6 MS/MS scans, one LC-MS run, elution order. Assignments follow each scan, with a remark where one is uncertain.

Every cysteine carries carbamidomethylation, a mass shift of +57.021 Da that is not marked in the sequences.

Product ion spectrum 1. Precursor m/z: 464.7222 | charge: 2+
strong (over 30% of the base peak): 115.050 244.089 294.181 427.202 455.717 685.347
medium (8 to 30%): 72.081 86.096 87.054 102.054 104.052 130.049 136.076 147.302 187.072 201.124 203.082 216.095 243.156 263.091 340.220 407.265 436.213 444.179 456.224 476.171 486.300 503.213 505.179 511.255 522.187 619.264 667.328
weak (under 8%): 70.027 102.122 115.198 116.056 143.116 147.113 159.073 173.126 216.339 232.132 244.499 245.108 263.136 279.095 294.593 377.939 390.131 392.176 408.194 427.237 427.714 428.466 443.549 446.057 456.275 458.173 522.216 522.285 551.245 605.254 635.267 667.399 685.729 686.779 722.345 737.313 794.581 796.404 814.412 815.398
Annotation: {"y1": 147.113, "y2": 294.181, "y3": 407.265, "y4": 522.285, "y5": 685.347, "y6": 814.412, "y7++": 436.213, "b2": 115.050, "b3": 244.089, "b5": 522.187, "b6": 635.267, "y7-H2O++": 427.202, "a2": 87.054, "a3": 216.095, "prec-H2O++": 455.717, "int. GE": 187.072, "int. YD": 279.095, "imm(L/I)": 86.096, "imm(E)": 102.054, "imm(Y)": 136.076}
Rank 1: GGEYDIFK [99%]
Elemental formula: C43H61N9O14
Cleavages seen: 7 of 7
From protein: Golgi associated RAB2B interactor family member 3 (GARIN3, A0A9L0SY79)

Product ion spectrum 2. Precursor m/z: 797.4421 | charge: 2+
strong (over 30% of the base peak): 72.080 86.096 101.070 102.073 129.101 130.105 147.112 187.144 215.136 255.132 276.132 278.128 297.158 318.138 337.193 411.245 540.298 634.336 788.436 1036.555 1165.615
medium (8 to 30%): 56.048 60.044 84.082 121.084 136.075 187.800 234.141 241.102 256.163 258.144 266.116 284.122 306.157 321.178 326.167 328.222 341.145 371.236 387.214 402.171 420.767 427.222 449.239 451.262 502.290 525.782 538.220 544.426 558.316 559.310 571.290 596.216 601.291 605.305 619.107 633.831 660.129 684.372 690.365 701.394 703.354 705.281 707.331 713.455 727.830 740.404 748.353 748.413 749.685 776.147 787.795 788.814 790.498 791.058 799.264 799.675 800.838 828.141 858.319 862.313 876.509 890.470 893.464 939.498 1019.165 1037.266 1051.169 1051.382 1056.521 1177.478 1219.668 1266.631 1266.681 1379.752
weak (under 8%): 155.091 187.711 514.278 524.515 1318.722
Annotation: {"y5": 701.394, "y7": 939.498, "y8": 1036.555, "y9": 1165.615, "y10": 1266.681, "y10++": 633.831, "y11": 1379.752, "y11++": 690.365, "b2": 215.136, "b3": 328.222, "b5": 558.316, "b8": 893.464, "b9": 1056.521, "y5-NH3": 684.372, "b5-H2O": 540.298, "a2": 187.144, "prec-H2O++": 788.436, "imm(L/I)": 86.096, "imm(Y)": 136.075}
Rank 1: TLITEPTHYLIHR [99%]
Elemental formula: C73H116N20O20
Cleavages seen: 7 of 12
From protein: Fibrous sheath interacting protein 2 (FSIP2, A0A3Q2HE26)

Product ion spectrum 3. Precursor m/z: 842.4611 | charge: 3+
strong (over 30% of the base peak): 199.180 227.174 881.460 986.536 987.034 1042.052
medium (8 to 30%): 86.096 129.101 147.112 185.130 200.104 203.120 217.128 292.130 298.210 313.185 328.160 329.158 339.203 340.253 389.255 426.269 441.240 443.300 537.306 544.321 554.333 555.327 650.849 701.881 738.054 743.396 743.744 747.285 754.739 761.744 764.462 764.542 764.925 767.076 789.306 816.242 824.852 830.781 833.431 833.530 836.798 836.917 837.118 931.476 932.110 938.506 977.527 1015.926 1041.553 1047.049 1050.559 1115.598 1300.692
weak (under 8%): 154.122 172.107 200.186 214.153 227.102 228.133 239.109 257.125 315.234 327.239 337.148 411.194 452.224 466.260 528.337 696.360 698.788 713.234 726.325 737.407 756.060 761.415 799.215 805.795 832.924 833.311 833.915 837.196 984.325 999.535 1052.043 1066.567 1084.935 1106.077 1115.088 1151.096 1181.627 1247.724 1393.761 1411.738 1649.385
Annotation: {"y1": 147.112, "y10": 1066.567, "y12": 1300.692, "y12++": 650.849, "y15++": 832.924, "y16++": 881.460, "y18++": 986.536, "y19++": 1050.559, "y20+++": 743.396, "y21+++": 767.076, "b2": 227.174, "b3": 298.210, "b4": 426.269, "b5": 554.333, "b7": 764.462, "y1-H2O": 129.101, "y13-NH3": 1411.738, "y18-H2O++": 977.527, "y19-H2O++": 1041.553, "y19-NH3++": 1042.052, "y20-NH3++": 1106.077, "b5-NH3": 537.306, "b14-H2O++": 764.925, "b22-NH3++": 1181.627, "a2": 199.180, "prec-NH3+++": 836.798, "int. LAQ": 313.185, "int. AQQ": 328.160, "int. QPL": 339.203, "int. LAQQ": 441.240, "int. PLPVH": 544.321, "imm(L/I)": 86.096, "a2 isotope": 200.186, "y15++ isotope": 833.431}
Rank 1: LLAQQPLPVHQPHSLVSEGFTVK [90%]
Elemental formula: C116H185N31O32
Cleavages seen: 9 of 22
From protein: Parkin coregulated (PACRG, A0A3Q2HYS0)

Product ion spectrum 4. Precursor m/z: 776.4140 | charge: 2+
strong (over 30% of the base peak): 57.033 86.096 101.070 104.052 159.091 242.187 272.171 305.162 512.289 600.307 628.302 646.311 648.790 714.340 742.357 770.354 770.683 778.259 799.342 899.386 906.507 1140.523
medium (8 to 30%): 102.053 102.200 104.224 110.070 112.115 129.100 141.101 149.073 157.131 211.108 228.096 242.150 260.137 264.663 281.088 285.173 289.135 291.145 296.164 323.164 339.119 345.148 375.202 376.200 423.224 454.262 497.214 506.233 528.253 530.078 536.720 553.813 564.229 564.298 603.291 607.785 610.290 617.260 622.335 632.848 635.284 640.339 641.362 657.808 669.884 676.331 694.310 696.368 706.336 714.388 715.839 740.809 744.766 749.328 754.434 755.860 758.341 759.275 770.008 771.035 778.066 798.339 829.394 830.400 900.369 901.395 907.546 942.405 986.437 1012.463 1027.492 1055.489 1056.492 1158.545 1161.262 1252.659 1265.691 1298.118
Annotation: {"y2": 272.171, "y6": 696.368, "y8": 906.507, "y10++": 553.813, "y12++": 632.848, "b3": 345.148, "b6": 646.311, "b6-H2O": 628.302, "a2": 260.137, "imm(L/I)": 86.096, "imm(H)": 110.070, "imm(W)": 159.091}
Rank 1: TWGTSLPLSSLHPR [90%]
Elemental formula: C70H110N20O20
Cleavages seen: 6 of 13
From protein: Inactive serine protease 54 (PRSS54, F7C934)

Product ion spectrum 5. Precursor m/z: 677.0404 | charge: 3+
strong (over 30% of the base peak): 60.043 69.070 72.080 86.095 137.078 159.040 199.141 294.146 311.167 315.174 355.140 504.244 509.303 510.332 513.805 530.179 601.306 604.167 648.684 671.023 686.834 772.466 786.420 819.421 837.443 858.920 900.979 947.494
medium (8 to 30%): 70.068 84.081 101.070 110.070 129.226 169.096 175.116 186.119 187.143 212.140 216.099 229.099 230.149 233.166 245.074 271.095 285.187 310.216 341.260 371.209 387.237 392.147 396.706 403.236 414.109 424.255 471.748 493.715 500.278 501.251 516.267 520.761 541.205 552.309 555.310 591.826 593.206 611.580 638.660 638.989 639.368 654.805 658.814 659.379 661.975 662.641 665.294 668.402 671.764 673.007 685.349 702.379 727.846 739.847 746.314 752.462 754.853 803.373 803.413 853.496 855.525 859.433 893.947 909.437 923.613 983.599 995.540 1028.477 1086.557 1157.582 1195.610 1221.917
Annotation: {"y3++": 187.143, "y4": 510.332, "y6": 752.462, "y10++": 591.826, "b2": 230.149, "y11-H2O++": 639.368, "b2-H2O": 212.140, "b4-NH3++": 229.099, "imm(S)": 60.043, "imm(K-NH3)": 84.081, "imm(L/I)": 86.095, "imm(Q)": 101.070, "imm(H)": 110.070}
Rank 1: TKDEFLINSQTIEHIIK [80%]; alternatively something else [20%]

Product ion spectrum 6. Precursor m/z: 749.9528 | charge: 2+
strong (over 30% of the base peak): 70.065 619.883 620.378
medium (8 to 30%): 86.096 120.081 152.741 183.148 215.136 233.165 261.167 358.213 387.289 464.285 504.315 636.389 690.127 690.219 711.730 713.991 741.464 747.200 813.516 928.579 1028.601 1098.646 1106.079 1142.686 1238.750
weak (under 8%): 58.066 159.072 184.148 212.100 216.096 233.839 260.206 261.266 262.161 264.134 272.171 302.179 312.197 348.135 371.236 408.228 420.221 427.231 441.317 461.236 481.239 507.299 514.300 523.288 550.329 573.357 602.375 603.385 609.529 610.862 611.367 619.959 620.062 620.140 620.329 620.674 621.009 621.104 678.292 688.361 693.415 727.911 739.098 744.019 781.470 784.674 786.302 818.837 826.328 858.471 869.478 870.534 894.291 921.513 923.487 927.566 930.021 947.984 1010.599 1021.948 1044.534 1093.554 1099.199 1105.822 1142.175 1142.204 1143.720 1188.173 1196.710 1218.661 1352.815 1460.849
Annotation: {"y4": 504.315, "y5": 603.385, "y7": 813.516, "y8": 870.534, "y9": 927.566, "y9++": 464.285, "y10": 1028.601, "y12": 1238.750, "y12++": 619.883, "y13++": 693.415, "b3": 358.213, "b13": 1352.815, "y10-H2O": 1010.599, "y12-H2O++": 610.862, "b6-H2O": 611.367, "a2": 233.165, "int. TGG": 216.096, "int. PLTGGP": 523.288, "imm(P)": 70.065, "imm(L/I)": 86.096, "imm(F)": 120.081}
Rank 1: LFPLTGGPIVPFLK [99%]
Elemental formula: C76H119N15O16
Cleavages seen: 10 of 13
From protein: Cilia and flagella associated protein 95 (CFAP95, A0A3Q2HJL4)

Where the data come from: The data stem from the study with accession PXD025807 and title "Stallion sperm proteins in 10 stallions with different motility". Origin (species): Equus caballus. Proteins were cut into peptides with trypsin. The method of fragmentation was CID.